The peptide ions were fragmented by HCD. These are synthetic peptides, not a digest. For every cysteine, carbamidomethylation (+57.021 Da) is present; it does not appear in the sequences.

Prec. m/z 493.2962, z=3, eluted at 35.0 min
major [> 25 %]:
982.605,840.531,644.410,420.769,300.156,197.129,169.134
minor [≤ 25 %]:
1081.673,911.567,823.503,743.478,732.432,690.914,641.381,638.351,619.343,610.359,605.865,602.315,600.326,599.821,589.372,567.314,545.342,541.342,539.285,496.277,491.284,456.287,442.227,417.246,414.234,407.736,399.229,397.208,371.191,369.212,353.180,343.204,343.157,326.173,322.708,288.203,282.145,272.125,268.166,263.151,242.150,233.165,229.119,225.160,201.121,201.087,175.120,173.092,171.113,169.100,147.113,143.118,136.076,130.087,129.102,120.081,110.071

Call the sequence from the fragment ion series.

Taking the precursor at m/z 493.2962 with its charge of 3+, we get a neutral mass of 1476.867 Da.

y fragments, read from the C-terminus, starting with one water and one proton (19.018):
y1 175.120: +156.102 = R
y2 288.203: +113.083 = L/I
y3 417.246: +129.043 = E
y4 545.342: +128.096 = K
y5 644.410: +99.068 = V
y6 743.478: +99.068 = V
y7 840.531: +97.053 = P
y8 911.567: +71.036 = A
y9 982.605: +71.038 = A
y10 1081.673: +99.068 = V
Final y -> MH+: 396.20 = a stretch of undetermined residues

The b ions, taken from the N-terminus, build up from a proton (1.007):
b2 197.129: +196.122 = a gap, perhaps P + V
b3 268.166: +71.037 = A
b4 397.208: +129.042 = E
b5 496.277: +99.069 = V
b6 567.314: +71.037 = A
b7 638.351: +71.037 = A

What the steps support is [196.122]AEVAAPVVKELR; they leave the rest open. Read L as L or I.

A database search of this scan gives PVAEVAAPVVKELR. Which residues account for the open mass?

196.122: PV, 196.121 by calculation
Calculated mass 1476.866 Da; observed 1476.867 Da.

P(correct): 99%
Labelled peaks: 175.120 y1+ +R | 288.203 y2+ +L | 417.246 y3+ +E | 545.342 y4+ +K | 644.410 y5+ +V | 322.708 y5++ | 743.478 y6+ +V | 840.531 y7+ +P | 420.769 y7++ | 911.567 y8+ +A | 456.287 y8++ | 982.605 y9+ +A | 1081.673 y10+ +V | 541.342 y10++ | 605.865 y11++ +E | 641.381 y12++ +A | 690.914 y13++ +V | 197.129 b2+ +PV | 268.166 b3+ +A | 397.208 b4+ +E | 496.277 b5+ +V | 567.314 b6+ +A | 638.351 b7+ +A | 823.503 y7-NH3+ | 169.134 a2+ | 369.212 a4+ | 610.359 a7+ | 143.118 int(VA-CO) | 171.113 int(VA) | 173.092 int(AE-CO) | 201.087 int(AE) | 229.119 int(EV) | 242.150 int(VAA) | 282.145 int(VAE-H2O) | 300.156 int(VAE) | 371.191 int(AEVA)